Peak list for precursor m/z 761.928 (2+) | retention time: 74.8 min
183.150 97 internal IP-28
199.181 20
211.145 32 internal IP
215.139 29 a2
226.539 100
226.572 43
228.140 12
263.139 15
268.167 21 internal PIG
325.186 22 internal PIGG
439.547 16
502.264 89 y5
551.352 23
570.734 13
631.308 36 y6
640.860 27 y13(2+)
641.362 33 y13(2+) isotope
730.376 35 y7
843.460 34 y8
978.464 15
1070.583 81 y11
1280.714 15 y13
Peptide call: EIPIGGLIVEPGNSK
P(correct): 0.90
Modified residues: none | Formula: C68H115N17O22 | Backbone bonds with an ion: 6 of 14 | Protein: 2-oxoacid:acceptor oxidoreductase, delta subunit, pyruvate/2-ketoisovalerate family (Ferpe_1202, H9UCP7) | Taxon: Fervidobacterium pennivorans | Stretches of unproven order: E1-I2, P3-I4, G5-L7, P11-K15

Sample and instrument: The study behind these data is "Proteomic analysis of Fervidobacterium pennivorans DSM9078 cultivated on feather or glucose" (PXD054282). The origin of the sample is Fervidobacterium pennivorans DSM 9078. Recorded for this sample: strain: DSM 9078; genome: CP003260. Protease: trypsin. Spectrometer: Orbitrap Exploris 480.